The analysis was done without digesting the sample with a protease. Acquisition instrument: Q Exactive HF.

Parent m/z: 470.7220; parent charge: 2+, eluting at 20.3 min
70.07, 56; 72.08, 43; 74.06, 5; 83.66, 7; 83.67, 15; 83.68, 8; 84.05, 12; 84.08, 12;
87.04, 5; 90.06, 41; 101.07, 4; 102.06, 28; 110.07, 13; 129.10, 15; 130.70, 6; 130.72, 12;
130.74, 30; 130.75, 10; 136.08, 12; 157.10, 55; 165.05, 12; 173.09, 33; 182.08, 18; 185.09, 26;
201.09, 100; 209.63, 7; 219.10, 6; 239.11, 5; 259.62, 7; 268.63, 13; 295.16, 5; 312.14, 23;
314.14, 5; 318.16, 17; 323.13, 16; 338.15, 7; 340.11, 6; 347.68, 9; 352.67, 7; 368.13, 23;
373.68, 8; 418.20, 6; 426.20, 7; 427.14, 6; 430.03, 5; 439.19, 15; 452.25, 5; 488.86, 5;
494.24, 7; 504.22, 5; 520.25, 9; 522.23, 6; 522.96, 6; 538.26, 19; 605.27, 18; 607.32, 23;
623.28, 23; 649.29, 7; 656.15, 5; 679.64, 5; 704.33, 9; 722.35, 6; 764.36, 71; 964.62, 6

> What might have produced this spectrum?
SPEAHTVEA 0.99

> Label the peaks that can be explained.
70.07 (imm P), 72.08 (imm V), 74.06 (imm T), 84.05 (imm E-H2O), 90.06 (y1+), 102.06 (imm E), 110.07 (imm H), 157.10 (a2+), 185.09 (b2+), 201.09 (y2-H2O+), 219.10 (y2+), 239.11 (int(HT)), 312.14 (b6++), 314.14 (b3+), 318.16 (y3+), 338.15 (int(EAH)), 352.67 (b7-H2O++), 418.20 (y8-H2O++), 426.20 (b8++), 439.19 (int(EAHT)), 494.24 (a5+), 504.22 (b5-H2O+), 522.23 (b5+), 538.26 (y5-H2O+), 605.27 (b6-H2O+), 623.28 (b6+), 704.33 (b7-H2O+), 722.35 (b7+)

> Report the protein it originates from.
TOX high mobility group box family member 4 (TOX4, O94842), residues 523 to 531.

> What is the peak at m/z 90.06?
m/z 90.06 represents y1+, namely the last residue (A), charge 1+.

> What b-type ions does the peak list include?
b2, b3, b5, b6, b7 and b8.

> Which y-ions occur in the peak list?
y1, y2 and y3.